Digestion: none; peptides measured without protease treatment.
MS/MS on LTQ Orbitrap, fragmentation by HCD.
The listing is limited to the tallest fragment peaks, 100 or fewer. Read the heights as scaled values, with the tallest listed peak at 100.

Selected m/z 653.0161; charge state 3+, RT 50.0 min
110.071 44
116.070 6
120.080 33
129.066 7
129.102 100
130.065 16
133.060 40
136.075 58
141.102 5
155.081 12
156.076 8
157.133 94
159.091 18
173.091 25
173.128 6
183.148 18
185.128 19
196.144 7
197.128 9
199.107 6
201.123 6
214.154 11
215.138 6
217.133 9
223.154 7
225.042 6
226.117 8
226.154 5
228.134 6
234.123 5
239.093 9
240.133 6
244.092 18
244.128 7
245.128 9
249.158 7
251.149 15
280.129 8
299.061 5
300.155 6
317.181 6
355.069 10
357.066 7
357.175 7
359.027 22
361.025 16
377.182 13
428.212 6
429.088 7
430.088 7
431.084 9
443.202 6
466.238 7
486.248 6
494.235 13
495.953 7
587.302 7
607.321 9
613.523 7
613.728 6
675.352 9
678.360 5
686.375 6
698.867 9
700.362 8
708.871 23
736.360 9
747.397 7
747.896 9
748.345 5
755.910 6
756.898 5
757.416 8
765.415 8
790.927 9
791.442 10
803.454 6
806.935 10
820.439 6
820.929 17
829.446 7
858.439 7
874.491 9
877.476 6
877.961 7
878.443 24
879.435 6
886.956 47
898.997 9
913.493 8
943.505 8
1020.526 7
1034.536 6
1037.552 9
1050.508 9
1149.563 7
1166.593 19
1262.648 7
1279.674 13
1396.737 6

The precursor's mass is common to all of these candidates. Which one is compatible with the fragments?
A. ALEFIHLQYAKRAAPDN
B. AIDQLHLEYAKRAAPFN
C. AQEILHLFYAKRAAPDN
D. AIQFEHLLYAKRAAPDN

B, peptide AIDQLHLEYAKRAAPFN. Compare the matched b and y ions: 4 for A, 20 for B, 2 for C and 4 for D.

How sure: confident
Ions assigned: 110.071 [Imm-H]; 120.080 [Imm-F]; 133.060 [y1]; 136.075 [Imm-Y]; 157.133 [a2]; 185.128 [b2]; 217.133 [int(PF-CO)]; 223.154 [int(LH-CO)]; 240.133 [int(AAP)]; 244.092 [int(DQ)]; 245.128 [int(PF)]; 251.149 [int(LH)]; 280.129 [y2]; 300.155 [b3]; 357.175 [int(IDQ)]; 377.182 [y3]; 428.212 [b4]; 494.235 [int(DQLH)]; 675.352 [y6]; 678.360 [b6]; 700.362 [y12-NH3^2+]; 708.871 [y12^2+]; 756.898 [y13-NH3^2+]; 765.415 [y13^2+]; 790.927 [b14^2+]; 791.442 [b7]; 803.454 [y7]; 820.439 [y14-H2O^2+]; 820.929 [y14-NH3^2+]; 829.446 [y14^2+]; 874.491 [y8]; 877.961 [y15-H2O^2+]; 878.443 [y15-NH3^2+]; 886.956 [y15^2+]; 943.505 [y16^2+]; 1020.526 [y9-NH3]; 1037.552 [y9]; 1149.563 [y10-NH3]; 1166.593 [y10]; 1262.648 [y11-NH3]; 1279.674 [y11]